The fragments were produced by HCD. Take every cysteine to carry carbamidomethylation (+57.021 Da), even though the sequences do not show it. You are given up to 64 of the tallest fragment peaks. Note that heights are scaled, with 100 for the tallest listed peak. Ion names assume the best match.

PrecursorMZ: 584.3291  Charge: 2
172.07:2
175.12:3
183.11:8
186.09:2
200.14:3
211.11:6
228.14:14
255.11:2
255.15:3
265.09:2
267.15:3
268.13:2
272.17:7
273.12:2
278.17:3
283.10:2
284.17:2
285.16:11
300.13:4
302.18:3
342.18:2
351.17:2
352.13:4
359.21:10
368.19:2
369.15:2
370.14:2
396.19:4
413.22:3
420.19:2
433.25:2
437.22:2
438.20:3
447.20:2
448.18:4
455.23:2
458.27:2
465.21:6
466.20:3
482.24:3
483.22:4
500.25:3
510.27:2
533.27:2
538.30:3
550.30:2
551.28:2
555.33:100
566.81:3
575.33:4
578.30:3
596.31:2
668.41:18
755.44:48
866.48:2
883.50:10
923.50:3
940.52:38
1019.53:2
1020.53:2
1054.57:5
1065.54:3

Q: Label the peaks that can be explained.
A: int(NG) 172.07 | y1 175.12 | int(GQ) 186.09 | a2 200.14 | b2-NH3 211.11 | b2 228.14 | int(GQS-H2O) 255.11 | y2-NH3 255.15 | b3-H2O 267.15 | b3-NH3 268.13 | y2 272.17 | int(GQS) 273.12 | y5++ 278.17 | b3 285.16 | int(NGQ) 300.13 | y3-NH3 342.18 | y3 359.21 | b4-NH3 396.19 | b4 413.22 | y8-H2O++ 433.25 | y4 458.27 | b5-H2O 482.24 | b5-NH3 483.22 | b5 500.25 | y5-NH3 538.30 | y5 555.33 | precursor-H2O++ 575.33 | b6-NH3 596.31 | y6 668.41 | y7 755.44 | y8-NH3 866.48 | y8 883.50 | y9-NH3 923.50 | y9 940.52 | y10 1054.57

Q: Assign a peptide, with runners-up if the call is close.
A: LNGQSLPVSPR 0.99

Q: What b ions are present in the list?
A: b2, b3, b4 and b5.